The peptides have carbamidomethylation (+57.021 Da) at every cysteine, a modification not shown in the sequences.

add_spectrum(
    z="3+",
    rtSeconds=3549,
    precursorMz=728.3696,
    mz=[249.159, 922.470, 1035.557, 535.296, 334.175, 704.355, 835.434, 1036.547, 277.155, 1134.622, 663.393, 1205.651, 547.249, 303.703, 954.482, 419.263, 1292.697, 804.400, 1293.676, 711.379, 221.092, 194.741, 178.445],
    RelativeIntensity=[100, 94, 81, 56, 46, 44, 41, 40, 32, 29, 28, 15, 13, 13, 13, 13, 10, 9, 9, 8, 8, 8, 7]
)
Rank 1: IYGLEADESAVLSGDKPGPHK - very high
Chemical formula: C96H151N25O33; Mass error: -1.7 ppm; Bonds covered: 12 of 20; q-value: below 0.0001; Taxon: Streptococcus mutans; Observed mass: 2182.087 Da; Stretches of unproven order: I1-Y2, L4-E5, A6-D7, G14-D15, P17-K21
Ions assigned: y_5 = 535.296 | y_6 = 663.393 | y_8 = 835.434 | y_9 = 922.470 | y_10 = 1035.557 | y_11 = 1134.622 | y_12 = 1205.651 | y_13 = 1292.697 | y_14 2+ = 711.379 | y_16 2+ = 804.400 | b_2 = 277.155 | b_3 = 334.175 | a_2 = 249.159 | internal YG = 221.092

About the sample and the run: This sample is of Streptococcus mutans serotype C origin. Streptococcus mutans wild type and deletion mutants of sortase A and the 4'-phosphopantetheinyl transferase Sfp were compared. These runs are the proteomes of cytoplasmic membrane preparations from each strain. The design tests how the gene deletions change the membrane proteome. Conditions of this sample: material: cytoplasmic membrane; medium: Terleckyj defined medium; genotype: sfp deletion. The peptides come from proteins digested with trypsin. Spectra were acquired on Q Exactive HF.